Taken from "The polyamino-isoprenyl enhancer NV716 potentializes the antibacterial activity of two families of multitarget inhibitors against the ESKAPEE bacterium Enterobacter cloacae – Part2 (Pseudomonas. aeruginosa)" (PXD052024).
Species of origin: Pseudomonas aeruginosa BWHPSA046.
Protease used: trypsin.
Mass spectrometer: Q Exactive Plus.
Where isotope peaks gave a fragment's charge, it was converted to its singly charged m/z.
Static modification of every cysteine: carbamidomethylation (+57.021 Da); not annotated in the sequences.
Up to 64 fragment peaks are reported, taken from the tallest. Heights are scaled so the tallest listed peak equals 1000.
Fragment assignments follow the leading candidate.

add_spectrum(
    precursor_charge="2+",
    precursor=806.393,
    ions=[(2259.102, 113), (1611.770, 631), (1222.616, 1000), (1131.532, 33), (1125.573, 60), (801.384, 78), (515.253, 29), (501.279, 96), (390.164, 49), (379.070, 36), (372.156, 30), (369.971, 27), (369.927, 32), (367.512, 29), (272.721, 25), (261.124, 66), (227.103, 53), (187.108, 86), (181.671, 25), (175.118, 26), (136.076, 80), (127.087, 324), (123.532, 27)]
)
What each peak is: Imm-Y (136.08) | y1 (175.12) | int PE (227.10) | b2 (261.12) | b3-H2O (372.16) | b3 (390.16) | y5 (501.28) | y8 (801.38) | y11 (1125.57) | y12 (1222.62) | prec (1611.77)
Rank 1: YPEPPNLQGDAPASR, 90%
Modified residues: none
Formula: C70H106N20O24
Calculated mass: 1610.7689 Da
Explained intensity: 73%
Bond coverage: 6 of 14
Precursor neutral mass: 1610.771 Da
Residues the ladder does not order: Y1-P2, P5-L7, Q8-D10, A11-S14